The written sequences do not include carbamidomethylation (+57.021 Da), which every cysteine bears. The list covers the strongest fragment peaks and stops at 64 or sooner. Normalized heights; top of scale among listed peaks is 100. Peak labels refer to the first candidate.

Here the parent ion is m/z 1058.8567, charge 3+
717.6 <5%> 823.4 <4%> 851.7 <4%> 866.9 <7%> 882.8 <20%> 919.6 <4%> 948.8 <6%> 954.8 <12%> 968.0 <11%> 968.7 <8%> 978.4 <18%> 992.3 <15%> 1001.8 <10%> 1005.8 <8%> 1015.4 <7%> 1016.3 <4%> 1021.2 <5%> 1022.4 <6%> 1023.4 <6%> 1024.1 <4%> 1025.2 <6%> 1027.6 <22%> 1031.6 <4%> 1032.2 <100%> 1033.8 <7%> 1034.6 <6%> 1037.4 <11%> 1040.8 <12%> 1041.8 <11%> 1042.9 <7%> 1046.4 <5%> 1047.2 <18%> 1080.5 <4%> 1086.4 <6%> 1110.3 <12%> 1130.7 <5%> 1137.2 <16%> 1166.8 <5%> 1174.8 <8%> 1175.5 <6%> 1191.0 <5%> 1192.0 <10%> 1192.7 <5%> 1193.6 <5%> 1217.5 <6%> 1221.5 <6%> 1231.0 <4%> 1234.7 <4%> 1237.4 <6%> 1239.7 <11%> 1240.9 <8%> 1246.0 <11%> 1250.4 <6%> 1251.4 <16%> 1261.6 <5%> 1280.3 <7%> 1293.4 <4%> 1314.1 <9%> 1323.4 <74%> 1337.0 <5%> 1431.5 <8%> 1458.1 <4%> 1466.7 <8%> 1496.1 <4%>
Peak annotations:
y14++: 823.4
y17++: 992.3
y19++: 1110.3
y20++: 1166.8
y23++: 1323.4
y23+++: 882.8
y25+++: 954.8
y26++: 1466.7
y26+++: 978.4
b11: 1192.7
y23-H2O++: 1314.1
b12-H2O: 1261.6
b11 M+1: 1193.6
Candidates:
  EIASEPSELHVSYSPDFSTMTHLLENLK (high)
Chemical formula: C140H216N34O48S | Precursor error: +8.1 ppm | Intensity explained: 29% | Backbone bonds with an ion: 7 of 27 | Taxon: Mus musculus | Neutral mass: 3173.548 Da | Residues the ladder does not order: E1-I2, S4-E5, P6-E8, H10-V11, S12-S14, P15-K28

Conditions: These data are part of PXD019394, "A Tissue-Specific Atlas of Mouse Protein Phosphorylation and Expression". The biological source of the sample is Mus musculus. Sample details: run type: fraction series; material: brain; extract: whole proteome, in-gel tryptic digest; fraction: 7. Proteins were subjected to digestion with trypsin. Recorded with CID fragmentation (instrument: LTQ Orbitrap). Fragment tolerance: 0.5 m/z.